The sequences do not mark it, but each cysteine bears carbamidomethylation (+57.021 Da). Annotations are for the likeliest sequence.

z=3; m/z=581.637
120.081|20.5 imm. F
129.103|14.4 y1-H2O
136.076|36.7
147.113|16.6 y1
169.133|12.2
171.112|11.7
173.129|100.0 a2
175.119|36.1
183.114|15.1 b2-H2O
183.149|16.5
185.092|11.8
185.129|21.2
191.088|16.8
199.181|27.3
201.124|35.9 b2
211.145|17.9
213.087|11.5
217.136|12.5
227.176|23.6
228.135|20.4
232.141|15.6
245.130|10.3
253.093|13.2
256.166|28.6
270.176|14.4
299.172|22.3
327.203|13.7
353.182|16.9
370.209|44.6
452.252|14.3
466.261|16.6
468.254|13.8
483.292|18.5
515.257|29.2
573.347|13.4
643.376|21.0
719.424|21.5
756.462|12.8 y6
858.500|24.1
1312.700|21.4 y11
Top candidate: SIETPDDQTIVFHLK
Probability correct: 0.90
Next best: none
PTMs: none
Formula: C78H123N19O26
Monoisotopic mass: 1741.8887 Da
Matched intensity: 27%
Bond coverage: 4 of 14
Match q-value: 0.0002
From protein: D,D-dipeptide-binding periplasmic protein DdpA (ddpA1, A0ABY3YYQ5)
Position in protein: 184-198
Organism: Streptomyces rimosus
Residues the ladder does not order: S1-I2, E3-T4, P5-T9, I10-L14

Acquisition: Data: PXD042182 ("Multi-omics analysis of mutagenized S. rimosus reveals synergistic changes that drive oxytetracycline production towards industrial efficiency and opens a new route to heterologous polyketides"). Source organism: Streptomyces rimosus subsp. rimosus. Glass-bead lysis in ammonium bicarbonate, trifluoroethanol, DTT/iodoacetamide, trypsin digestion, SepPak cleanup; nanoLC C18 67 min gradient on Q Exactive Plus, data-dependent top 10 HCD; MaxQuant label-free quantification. Experimental condition: material: cells. Protein digestion was performed with trypsin. Fragment m/z values are singly charged equivalents where a charge could be assigned, and as recorded otherwise.